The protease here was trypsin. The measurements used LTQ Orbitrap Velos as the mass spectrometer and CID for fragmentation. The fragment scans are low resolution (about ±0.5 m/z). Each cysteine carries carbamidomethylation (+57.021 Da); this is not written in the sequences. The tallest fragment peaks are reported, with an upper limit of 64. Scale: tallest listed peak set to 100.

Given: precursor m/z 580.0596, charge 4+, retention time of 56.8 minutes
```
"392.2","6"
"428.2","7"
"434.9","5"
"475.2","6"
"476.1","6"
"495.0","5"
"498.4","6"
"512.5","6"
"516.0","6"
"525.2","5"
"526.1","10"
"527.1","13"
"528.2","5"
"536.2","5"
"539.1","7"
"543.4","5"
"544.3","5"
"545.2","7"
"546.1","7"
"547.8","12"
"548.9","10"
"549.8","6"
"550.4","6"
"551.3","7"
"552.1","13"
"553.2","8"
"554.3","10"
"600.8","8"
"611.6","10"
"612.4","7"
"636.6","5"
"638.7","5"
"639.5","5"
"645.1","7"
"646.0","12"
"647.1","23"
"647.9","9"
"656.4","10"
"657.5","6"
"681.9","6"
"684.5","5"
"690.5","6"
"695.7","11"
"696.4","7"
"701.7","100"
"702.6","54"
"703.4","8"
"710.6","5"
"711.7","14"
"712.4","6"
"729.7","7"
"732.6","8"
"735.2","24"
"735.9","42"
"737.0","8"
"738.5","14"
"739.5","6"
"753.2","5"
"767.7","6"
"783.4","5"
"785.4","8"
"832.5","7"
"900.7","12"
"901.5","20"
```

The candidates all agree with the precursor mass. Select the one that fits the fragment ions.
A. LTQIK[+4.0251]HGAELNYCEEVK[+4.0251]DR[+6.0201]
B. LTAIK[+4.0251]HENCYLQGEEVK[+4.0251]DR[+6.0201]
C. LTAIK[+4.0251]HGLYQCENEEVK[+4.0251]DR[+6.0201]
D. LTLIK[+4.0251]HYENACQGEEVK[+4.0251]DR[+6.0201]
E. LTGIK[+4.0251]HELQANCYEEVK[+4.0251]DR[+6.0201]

LTGIK[+4.0251]HELQANCYEEVK[+4.0251]DR[+6.0201], candidate E.

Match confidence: 99%
Identified fragments: y3 at 428.2 | y4 at 527.1 | y4 isotope at 528.2 | y10++ at 647.1 | y5 at 656.4 | y17+++ at 701.7 | y11++ at 711.7 | b7 at 783.4 | y6 at 785.4